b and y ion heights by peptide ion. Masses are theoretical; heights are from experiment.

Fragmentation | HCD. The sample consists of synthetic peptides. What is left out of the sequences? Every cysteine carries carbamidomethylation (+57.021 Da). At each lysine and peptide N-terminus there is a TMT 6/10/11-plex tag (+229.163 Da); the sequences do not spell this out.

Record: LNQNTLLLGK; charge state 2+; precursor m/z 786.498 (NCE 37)
343.254 | 5601 = b1
376.276 | 7202 = y1
433.297 | 10000 = y2
457.297 | 4199 = b2
546.381 | 7402 = y3
558.353 | 300 = y8^2+
585.356 | 2800 = b3
659.465 | 5298 = y4
699.399 | 3501 = b4
800.446 | 4600 = b5
873.597 | 1899 = y6
913.530 | 5601 = b6
987.640 | 1700 = y7
1026.615 | 5200 = b7
1115.699 | 700 = y8
1139.699 | 2400 = b8
1196.720 | 700 = b9
1229.741 | 1801 = y9

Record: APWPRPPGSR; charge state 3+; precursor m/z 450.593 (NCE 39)
175.119 | 4299 = y1
208.616 | 400 = y4^2+
257.143 | 2800 = y5^2+
262.151 | 200 = y2
301.207 | 10000 = b1
319.172 | 500 = y3
383.720 | 1899 = y7^2+
398.260 | 2100 = b2
416.225 | 3601 = y4
419.250 | 3401 = b5^2+
467.777 | 300 = b6^2+
476.759 | 500 = y8^2+
513.278 | 9502 = y5
525.286 | 5098 = y9^2+
544.814 | 900 = b8^2+
584.339 | 5400 = b3
588.330 | 1200 = b9^2+
681.392 | 200 = b4
766.432 | 300 = y7

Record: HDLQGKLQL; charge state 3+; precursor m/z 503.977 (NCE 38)
132.102 | 500 = y1
184.118 | 700 = b1^2+
241.632 | 3601 = b2^2+
260.160 | 400 = y2
298.174 | 1700 = b3^2+
362.203 | 1801 = b4^2+
367.229 | 2100 = b1
390.714 | 1300 = b5^2+
482.256 | 10000 = b2
569.343 | 6602 = b6^2+
595.340 | 4099 = b3
625.885 | 1801 = b7^2+
689.914 | 400 = b8^2+
723.399 | 300 = b4
730.502 | 200 = y4
780.420 | 200 = b5
787.524 | 1700 = y5
915.582 | 300 = y6

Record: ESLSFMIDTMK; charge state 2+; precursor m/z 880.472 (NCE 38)
359.213 | 3601 = b1
376.276 | 10000 = y1
446.245 | 3501 = b2
507.316 | 1700 = y2
559.329 | 2400 = b3
608.364 | 6802 = y3
646.361 | 3601 = b4
723.391 | 2700 = y4
793.429 | 3301 = b5
836.475 | 1500 = y5
924.470 | 3101 = b6
967.515 | 1899 = y6
1037.554 | 1300 = b7
1114.584 | 1400 = y7
1152.581 | 2400 = b8
1201.616 | 1200 = y8
1253.629 | 500 = b9
1401.732 | 900 = y10

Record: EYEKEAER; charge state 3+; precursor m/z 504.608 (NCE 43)
175.119 | 10000 = y1
304.162 | 700 = y2
359.213 | 3301 = b1
375.199 | 2700 = y3
431.253 | 700 = y5^2+
504.241 | 800 = y4
504.792 | 2400 = b4^2+
522.276 | 2400 = b2
569.313 | 2900 = b5^2+
577.306 | 1100 = y7^2+
604.832 | 600 = b6^2+
651.319 | 2700 = b3
669.353 | 1600 = b7^2+
1153.605 | 300 = y7

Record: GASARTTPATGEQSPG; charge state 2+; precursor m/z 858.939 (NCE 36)
173.092 | 9102 = y2
260.124 | 2600 = y3
287.192 | 400 = b1
358.229 | 500 = b2
388.183 | 200 = y4
445.261 | 400 = b3
516.298 | 400 = b4
521.796 | 600 = b9^2+
572.320 | 700 = b10^2+
600.830 | 1000 = b11^2+
665.352 | 5498 = b12^2+
672.399 | 400 = b5
729.381 | 10000 = b13^2+
772.897 | 8599 = b14^2+
821.423 | 300 = b15^2+
843.384 | 700 = y9
874.494 | 900 = b7
1042.584 | 700 = b9
1143.632 | 300 = b10
1200.653 | 400 = b11
1201.581 | 200 = y12
1272.618 | 200 = y13
1329.696 | 1700 = b12
1359.650 | 400 = y14
1457.755 | 700 = b13
1544.787 | 600 = b14

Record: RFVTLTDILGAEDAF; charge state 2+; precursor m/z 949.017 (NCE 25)
166.086 | 400 = y1
352.150 | 200 = y3
386.271 | 100 = b1
481.193 | 200 = y4
531.811 | 1000 = b7^2+
533.340 | 200 = b2
588.353 | 700 = b8^2+
609.251 | 300 = y6
632.408 | 200 = b3
644.895 | 1200 = b9^2+
673.406 | 1000 = b10^2+
708.924 | 1500 = b11^2+
722.336 | 600 = y7
733.456 | 300 = b4
773.446 | 2600 = b12^2+
830.959 | 10000 = b13^2+
835.420 | 800 = y8
846.540 | 300 = b5
866.478 | 6802 = b14^2+
1062.615 | 1500 = b7
1175.699 | 600 = b8
1288.783 | 900 = b9
1345.804 | 300 = b10
1416.841 | 400 = b11

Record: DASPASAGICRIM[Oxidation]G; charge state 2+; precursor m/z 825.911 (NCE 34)
223.075 | 900 = y2
336.159 | 400 = y3
345.197 | 10000 = b1
416.234 | 6001 = b2
492.260 | 200 = y4
503.266 | 9502 = b3
600.319 | 400 = b4
658.335 | 4500 = b11^2+
671.356 | 2400 = b5
714.877 | 1000 = b12^2+
758.388 | 2900 = b6
788.395 | 500 = b13^2+
822.396 | 500 = y7
829.425 | 2900 = b7
886.447 | 4199 = b8
893.433 | 300 = y8
980.465 | 200 = y9
999.531 | 2500 = b9
1051.502 | 300 = y10
1148.555 | 1500 = y11
1159.562 | 600 = b10
1235.587 | 400 = y12
1306.624 | 700 = y13

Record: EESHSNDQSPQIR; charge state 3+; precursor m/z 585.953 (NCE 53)
175.119 | 4348 = y1
288.203 | 1087 = y2
356.677 | 1087 = b4^2+
359.213 | 5220 = b1
400.193 | 870 = b5^2+
416.262 | 435 = y3
457.214 | 217 = b6^2+
488.255 | 10000 = b2
513.314 | 2827 = y4
514.728 | 870 = b7^2+
575.287 | 7827 = b3
600.346 | 1522 = y5
712.346 | 652 = b4
728.405 | 1087 = y6

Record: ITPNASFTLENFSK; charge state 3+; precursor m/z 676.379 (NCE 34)
343.254 | 600 = b1
376.276 | 5400 = y1
444.302 | 2000 = b2
463.308 | 10000 = y2
610.376 | 4399 = y3
655.398 | 2100 = b4
724.419 | 6001 = y4
726.435 | 4299 = b5
813.467 | 4199 = b6
853.462 | 3799 = y5
960.535 | 2700 = b7
966.546 | 1500 = y6
1061.583 | 2000 = b8
1067.593 | 700 = y7
1174.667 | 600 = b9

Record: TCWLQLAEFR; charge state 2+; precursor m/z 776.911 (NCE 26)
175.119 | 2500 = y1
322.187 | 10000 = y2
331.218 | 1899 = b1
451.230 | 400 = y3
491.249 | 1200 = b2
522.267 | 700 = y4
635.351 | 600 = y5
677.328 | 1100 = b3
763.410 | 1300 = y6
790.412 | 1700 = b4
876.494 | 1100 = y7
918.471 | 2300 = b5
1031.555 | 1801 = b6
1062.573 | 900 = y8
1102.592 | 1801 = b7
1222.604 | 1899 = y9
1231.634 | 6499 = b8
1378.703 | 900 = b9

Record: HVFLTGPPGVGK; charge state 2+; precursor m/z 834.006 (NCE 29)
367.229 | 8599 = b1
376.276 | 1200 = y1
392.250 | 200 = y6^2+
433.297 | 4199 = y2
466.298 | 9800 = b2
491.290 | 200 = b7^2+
532.366 | 600 = y3
568.327 | 200 = b9^2+
589.387 | 500 = y4
613.366 | 5801 = b3
686.440 | 2300 = y5
726.450 | 5801 = b4
783.493 | 10000 = y6
827.498 | 5400 = b5
840.514 | 9600 = y7
884.519 | 5200 = b6
941.562 | 6499 = y8
981.572 | 500 = b7
1054.646 | 2700 = y9
1135.646 | 200 = b9
1201.714 | 5498 = y10
1234.715 | 1100 = b10
1291.736 | 400 = b11
1300.783 | 2800 = y11

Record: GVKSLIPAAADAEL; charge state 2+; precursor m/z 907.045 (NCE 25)
261.145 | 300 = y2
332.182 | 100 = y3
386.260 | 200 = b2
518.246 | 300 = y5
577.389 | 300 = b7^2+
589.283 | 200 = y6
612.908 | 1700 = b8^2+
648.426 | 2800 = b9^2+
683.945 | 2600 = b10^2+
741.458 | 8701 = b11^2+
743.518 | 300 = b3
757.373 | 5000 = y8
776.977 | 6201 = b12^2+
830.550 | 100 = b4
841.498 | 10000 = b13^2+
870.457 | 300 = y9
943.634 | 1000 = b5
1056.718 | 4900 = b6
1224.808 | 300 = b8
1295.845 | 200 = b9
1366.882 | 200 = b10
1481.909 | 100 = b11